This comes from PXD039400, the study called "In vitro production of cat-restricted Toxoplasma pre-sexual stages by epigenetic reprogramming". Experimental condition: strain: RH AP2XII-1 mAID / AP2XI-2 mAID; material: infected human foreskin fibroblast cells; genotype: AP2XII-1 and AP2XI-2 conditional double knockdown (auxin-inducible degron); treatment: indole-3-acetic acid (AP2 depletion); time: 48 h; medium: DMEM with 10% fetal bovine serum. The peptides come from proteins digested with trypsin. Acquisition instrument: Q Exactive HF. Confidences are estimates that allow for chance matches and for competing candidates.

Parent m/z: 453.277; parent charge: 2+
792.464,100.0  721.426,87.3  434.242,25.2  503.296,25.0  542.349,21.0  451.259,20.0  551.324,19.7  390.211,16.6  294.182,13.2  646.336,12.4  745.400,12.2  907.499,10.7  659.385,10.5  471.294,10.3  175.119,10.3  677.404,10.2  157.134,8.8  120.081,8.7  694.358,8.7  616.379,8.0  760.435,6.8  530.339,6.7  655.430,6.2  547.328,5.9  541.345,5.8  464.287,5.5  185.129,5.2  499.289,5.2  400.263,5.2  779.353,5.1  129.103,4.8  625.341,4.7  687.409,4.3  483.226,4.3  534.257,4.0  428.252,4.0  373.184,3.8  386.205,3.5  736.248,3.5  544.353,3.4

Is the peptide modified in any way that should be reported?
Negative.

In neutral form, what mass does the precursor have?
Mass (neutral) 904.539 Da, computed as (m/z − 1.00728) × 2.

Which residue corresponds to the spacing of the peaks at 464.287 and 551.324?
Peak-to-peak difference 87.037; matches serine (S), residue mass 87.032.

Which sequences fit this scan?
1) IAGLSGIFK (99%)

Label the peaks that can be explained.
120.081 imm(F); 129.103 y1-H2O; 157.134 a2; 185.129 b2; 294.182 y2; 464.287 y4; 471.294 a6; 499.289 b6; 551.324 y5; 721.426 y7; 792.464 y8

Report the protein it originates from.
Ser/Thr phosphatase family protein (BN1205_036090, B6KGB5, Toxoplasma gondii), residues 120 to 128.

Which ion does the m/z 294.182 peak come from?
What appears at m/z 294.182 is y2, namely the last 2 residues (FK), charge 1+.